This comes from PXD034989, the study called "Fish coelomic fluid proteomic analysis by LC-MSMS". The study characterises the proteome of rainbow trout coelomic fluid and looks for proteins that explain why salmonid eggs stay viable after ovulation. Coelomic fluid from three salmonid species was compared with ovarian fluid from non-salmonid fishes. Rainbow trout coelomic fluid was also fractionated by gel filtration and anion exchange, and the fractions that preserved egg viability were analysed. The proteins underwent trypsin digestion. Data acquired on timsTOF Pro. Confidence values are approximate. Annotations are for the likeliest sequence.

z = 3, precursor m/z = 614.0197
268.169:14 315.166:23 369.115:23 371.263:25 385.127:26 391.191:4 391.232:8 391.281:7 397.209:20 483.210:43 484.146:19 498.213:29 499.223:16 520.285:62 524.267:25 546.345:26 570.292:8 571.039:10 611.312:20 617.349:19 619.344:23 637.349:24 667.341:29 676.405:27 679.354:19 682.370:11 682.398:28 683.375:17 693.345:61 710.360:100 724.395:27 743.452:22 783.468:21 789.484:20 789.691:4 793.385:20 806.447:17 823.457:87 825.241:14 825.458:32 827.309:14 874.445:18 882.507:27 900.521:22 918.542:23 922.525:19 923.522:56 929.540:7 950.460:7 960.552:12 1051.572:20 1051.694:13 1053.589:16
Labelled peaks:
mz,ion
710.360,b6
823.457,b7
498.213,internal LSHC[+57.0215]
676.405,y6
524.267,internal HC[+57.0215]IL
918.542,y8
900.521,y8-H2O
789.484,y7
1051.572,b9
922.525,b8
682.370,a6
391.232,y3
Potential peptides:
1. VLSHC[+57.0215]ILVELATIFPK 90%
Monoisotopic mass: 1839.0328 Da | Mass error: +2.4 ppm | Explained intensity: 31% | Cleavages seen: 6 of 15 | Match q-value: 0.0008 | Protein: Hemoglobin, alpha embryonic 5 (LOC116044345, A0A8D0D5R6) | Residues: 102-117